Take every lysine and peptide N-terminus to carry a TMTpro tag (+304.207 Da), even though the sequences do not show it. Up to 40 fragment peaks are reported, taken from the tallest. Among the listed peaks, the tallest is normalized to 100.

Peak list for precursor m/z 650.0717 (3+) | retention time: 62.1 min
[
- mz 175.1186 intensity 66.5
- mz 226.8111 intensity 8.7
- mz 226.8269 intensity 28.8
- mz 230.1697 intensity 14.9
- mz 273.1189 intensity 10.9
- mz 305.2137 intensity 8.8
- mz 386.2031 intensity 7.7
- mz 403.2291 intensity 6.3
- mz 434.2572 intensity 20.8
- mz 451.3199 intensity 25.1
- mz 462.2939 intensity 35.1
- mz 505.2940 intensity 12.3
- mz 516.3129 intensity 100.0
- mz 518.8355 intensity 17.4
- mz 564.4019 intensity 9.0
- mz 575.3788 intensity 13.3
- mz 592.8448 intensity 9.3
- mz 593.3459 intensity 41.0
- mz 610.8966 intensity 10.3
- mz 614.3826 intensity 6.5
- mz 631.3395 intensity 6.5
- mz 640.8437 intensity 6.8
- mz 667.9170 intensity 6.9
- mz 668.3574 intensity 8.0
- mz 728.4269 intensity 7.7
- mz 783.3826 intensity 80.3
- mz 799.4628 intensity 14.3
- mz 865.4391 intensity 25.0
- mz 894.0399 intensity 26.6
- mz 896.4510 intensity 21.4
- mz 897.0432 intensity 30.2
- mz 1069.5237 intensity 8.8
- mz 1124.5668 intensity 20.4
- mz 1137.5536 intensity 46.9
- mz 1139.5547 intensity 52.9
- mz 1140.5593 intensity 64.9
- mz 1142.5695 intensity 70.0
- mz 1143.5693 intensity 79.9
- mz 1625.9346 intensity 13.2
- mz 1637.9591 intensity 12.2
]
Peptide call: KADLIANYK
Chance of being right: 0.90
Not ruled out: -
Mods: only the fixed ones
Backbone bonds with an ion: 6 of 8
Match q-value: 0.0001
From protein: EcxA zinc-binding domain-containing protein (Bd3137, Q6MIL8)
Protein's organism: Bdellovibrio bacteriovorus
Matched peaks: intact tag at 305.2137 | y1 at 451.3199 | b3(2+) at 462.2939 | b4(2+) at 518.8355 | b5(2+) at 575.3788 | b6(2+) at 610.8966 | y2 at 614.3826 | b7(2+) at 667.9170 | y3 at 728.4269 | y4 at 799.4628

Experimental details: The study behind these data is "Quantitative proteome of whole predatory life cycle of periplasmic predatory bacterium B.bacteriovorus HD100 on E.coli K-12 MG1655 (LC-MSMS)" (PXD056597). Origin (species): Bdellovibrio bacteriovorus HD100. Sample details: strain: HD100 and K-12 MG1655; material: cell pellet; genotype: wild type; medium: Ca/HEPES buffer. Enzyme: trypsin. MS instrument: Orbitrap Fusion Lumos.